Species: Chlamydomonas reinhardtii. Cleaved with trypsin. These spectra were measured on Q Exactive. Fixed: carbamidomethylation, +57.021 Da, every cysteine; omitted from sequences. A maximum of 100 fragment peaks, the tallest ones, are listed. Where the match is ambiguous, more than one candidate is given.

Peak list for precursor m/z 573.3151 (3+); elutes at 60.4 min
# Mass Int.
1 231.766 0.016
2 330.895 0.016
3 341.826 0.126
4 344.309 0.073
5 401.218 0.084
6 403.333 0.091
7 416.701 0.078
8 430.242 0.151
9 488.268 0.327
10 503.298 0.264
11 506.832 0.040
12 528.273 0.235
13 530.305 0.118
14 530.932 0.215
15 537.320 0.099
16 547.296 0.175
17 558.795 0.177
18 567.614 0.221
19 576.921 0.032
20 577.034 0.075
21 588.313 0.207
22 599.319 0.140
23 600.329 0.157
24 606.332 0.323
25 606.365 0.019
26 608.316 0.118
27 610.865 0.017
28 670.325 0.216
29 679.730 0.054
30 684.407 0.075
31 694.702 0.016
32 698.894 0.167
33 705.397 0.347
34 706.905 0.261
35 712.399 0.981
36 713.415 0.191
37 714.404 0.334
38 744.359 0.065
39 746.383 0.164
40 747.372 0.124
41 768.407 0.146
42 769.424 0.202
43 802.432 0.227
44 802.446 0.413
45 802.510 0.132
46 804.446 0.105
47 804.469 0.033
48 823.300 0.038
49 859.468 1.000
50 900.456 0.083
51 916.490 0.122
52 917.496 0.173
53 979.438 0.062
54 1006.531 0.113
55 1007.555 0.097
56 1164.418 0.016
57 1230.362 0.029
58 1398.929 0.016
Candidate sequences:
1. IAREEIFGPVQSIMK - 90%
Mods: none | Chemical formula: C77H128N20O22S | Monoisotopic mass: 1716.9233 Da | Error: +0.1 ppm | Matched intensity: 41% | Bond coverage: 6 of 14 | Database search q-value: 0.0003 | Source protein: Aldehyde dehydrogenase domain-containing protein (CHLRE_12g500150v5, A0A2K3D399) | Protein positions: 428-442 | Organism: Chlamydomonas reinhardtii | Order not fixed by the main ion series: I1-E5, Q11-K15
Labelled peaks: 859.468 b7; 712.399 b6; 802.446 y7; 705.397 y6; 606.332 y5; 588.313 y5-H2O; 430.242 b7^2; 599.319 b5; 916.490 b8; 1006.531 y9; 401.218 int. FGPV; 684.407 a6